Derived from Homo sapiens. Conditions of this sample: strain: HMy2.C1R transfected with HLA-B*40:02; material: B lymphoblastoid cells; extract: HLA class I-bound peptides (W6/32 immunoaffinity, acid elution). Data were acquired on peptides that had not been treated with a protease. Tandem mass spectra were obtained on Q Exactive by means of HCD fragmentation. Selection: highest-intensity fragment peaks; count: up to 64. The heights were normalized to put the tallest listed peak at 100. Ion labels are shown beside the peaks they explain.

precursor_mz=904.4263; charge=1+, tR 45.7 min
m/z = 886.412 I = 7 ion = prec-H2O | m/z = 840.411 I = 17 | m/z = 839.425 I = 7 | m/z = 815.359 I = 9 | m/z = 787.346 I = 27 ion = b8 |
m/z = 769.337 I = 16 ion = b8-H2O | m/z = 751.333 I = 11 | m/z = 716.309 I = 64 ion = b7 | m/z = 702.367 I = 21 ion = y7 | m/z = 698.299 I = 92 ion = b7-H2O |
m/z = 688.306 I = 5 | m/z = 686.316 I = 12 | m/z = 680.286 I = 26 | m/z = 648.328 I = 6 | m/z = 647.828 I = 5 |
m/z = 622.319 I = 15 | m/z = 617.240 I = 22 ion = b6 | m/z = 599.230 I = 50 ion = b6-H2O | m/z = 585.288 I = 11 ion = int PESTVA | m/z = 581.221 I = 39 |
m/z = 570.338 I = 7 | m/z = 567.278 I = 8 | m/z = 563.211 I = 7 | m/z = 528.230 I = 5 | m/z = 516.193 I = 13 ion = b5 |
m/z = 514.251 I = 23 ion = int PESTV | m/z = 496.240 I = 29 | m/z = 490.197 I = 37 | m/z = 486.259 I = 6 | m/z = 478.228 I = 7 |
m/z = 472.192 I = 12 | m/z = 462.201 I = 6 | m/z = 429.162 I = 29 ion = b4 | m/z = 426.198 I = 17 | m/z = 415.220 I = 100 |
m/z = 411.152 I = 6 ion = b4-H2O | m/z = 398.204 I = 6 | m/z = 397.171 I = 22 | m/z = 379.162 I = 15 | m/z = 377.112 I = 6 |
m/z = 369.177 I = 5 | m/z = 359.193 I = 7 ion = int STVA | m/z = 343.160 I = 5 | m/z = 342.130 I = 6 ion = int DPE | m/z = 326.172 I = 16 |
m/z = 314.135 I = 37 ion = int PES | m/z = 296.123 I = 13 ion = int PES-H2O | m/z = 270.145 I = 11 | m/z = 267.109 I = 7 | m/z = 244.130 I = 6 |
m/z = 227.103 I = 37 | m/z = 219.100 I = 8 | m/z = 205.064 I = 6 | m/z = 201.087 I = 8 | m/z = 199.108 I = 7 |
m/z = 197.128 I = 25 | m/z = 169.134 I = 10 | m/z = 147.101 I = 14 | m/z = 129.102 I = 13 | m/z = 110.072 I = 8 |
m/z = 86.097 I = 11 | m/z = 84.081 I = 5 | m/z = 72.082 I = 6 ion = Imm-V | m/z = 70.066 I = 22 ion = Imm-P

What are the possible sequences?
SDPESTVAV
Probability: 99%

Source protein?
Cytosolic iron-sulfur assembly component 2B (CIAO2B, Q9Y3D0), residues 76 to 84.

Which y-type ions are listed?
y7.